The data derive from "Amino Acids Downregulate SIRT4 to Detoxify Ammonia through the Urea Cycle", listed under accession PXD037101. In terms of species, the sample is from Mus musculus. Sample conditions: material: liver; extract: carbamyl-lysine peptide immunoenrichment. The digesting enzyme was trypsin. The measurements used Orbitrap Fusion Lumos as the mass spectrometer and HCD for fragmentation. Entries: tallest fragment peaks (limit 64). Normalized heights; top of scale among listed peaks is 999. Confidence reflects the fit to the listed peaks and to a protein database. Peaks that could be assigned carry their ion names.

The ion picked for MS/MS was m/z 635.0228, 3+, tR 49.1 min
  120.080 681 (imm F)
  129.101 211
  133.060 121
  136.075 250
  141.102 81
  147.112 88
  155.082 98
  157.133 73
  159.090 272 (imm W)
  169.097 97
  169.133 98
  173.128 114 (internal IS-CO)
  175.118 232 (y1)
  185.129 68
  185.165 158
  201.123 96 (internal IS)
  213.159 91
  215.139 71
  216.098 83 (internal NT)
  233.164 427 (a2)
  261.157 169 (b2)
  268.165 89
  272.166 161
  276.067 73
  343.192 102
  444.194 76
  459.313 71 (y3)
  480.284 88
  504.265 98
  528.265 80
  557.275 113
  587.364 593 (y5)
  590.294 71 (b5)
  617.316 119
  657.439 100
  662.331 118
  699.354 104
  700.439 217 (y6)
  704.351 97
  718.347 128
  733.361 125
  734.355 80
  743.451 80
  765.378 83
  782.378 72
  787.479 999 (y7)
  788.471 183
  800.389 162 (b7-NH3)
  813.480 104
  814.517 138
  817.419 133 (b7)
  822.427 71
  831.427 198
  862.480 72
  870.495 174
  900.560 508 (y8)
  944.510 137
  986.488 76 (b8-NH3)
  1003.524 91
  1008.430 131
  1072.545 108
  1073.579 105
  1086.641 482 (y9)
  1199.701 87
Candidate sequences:
  IFNTNNLWISLGAVK(cam)R	0.70
Neutral mass: 1902.047 Da